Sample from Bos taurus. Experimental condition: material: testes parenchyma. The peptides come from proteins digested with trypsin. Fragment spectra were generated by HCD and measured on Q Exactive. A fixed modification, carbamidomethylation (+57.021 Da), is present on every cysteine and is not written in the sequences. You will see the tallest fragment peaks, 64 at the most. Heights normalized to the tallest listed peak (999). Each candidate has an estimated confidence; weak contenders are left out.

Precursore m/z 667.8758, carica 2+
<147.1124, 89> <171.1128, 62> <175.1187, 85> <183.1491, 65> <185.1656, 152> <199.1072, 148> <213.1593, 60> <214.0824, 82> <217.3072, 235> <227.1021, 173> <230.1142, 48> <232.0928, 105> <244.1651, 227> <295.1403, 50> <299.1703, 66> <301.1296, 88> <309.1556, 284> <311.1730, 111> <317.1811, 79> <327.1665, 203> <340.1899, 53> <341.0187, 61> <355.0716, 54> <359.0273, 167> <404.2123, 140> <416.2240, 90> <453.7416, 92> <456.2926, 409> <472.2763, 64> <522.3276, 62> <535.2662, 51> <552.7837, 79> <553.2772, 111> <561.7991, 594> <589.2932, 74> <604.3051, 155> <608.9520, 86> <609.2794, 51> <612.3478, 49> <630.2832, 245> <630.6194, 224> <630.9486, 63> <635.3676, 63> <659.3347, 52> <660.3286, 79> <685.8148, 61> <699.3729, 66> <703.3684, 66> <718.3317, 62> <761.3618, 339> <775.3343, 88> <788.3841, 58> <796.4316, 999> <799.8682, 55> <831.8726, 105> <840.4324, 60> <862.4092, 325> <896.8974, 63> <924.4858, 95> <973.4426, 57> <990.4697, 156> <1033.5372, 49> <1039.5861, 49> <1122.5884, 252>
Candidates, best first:
- VLPTQPSPVGPSR | 99%
PTMs: none | Theoretical neutral mass: 1333.7354 Da | Mass error: +1.2 ppm | Matched intensity: 36% | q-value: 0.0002 | From protein: ER membrane protein complex subunit 1 (EMC1, A0A3Q1M901) | Residues: 317-329 | Protein's organism: Bos taurus | Residues the ladder does not order: V1-L2, P3-T4, P8-V9, G10-S12
Fragment annotation: y1+ 175.1187, y4+ 416.2240, y6+ 612.3478, y7+ 699.3729, y8+ 796.4316, y9+ 924.4858, y11+ 1122.5884, y11++ 561.7991, b2+ 213.1593, y9-H2O++ 453.7416, y11-NH3++ 553.2772, a2+ 185.1656, internal PTQ-H2O 309.1556, internal PTQ 327.1665